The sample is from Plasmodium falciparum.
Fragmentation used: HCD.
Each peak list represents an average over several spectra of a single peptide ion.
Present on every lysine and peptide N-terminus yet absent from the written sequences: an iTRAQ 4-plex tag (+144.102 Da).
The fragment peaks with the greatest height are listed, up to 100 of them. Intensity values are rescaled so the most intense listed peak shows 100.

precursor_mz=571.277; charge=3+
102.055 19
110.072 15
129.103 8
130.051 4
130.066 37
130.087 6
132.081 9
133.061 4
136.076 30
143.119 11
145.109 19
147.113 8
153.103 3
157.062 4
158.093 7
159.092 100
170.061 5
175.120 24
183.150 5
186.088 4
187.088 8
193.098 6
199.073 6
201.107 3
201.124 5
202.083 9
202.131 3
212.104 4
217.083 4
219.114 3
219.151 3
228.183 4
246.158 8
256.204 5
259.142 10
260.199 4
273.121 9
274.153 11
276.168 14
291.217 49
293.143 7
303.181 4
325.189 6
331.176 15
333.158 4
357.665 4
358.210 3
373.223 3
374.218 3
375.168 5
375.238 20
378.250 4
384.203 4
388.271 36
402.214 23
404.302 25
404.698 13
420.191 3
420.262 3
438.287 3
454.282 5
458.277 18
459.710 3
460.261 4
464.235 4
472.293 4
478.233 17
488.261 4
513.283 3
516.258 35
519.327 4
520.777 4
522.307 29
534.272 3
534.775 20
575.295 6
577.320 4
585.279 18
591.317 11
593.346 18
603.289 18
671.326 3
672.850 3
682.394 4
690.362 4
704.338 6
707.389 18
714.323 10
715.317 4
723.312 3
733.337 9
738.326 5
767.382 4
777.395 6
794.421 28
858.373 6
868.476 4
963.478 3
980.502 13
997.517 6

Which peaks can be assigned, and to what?
175.120	y1
276.168	y2
375.238	y3
522.307	y4
593.346	y5
707.389	y6
794.421	y7
980.502	y8
202.131	b1
331.176	b2
402.214	b3
516.258	b4
603.289	b5
158.093	y1-NH3
259.142	y2-NH3
358.210	y3-NH3
690.362	y6-NH3
777.395	y7-NH3
963.478	y8-NH3
384.203	b3-H2O
585.279	b5-H2O
714.323	b6-H2O
303.181	a2
374.218	a3
488.261	a4
575.295	a5
186.088	int. AN
199.073	int. SE-H2O
201.124	int. VT
202.083	int. NS
217.083	int. SE
219.114	int. AF
273.121	int. ANS
333.158	int. NAF
420.191	int. SNAF
102.055	imm. E
159.092	imm. W
145.109	tag ion
715.317	b6-H2O isotope

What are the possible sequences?
1. GEANSEWSNAFVTR - 0.99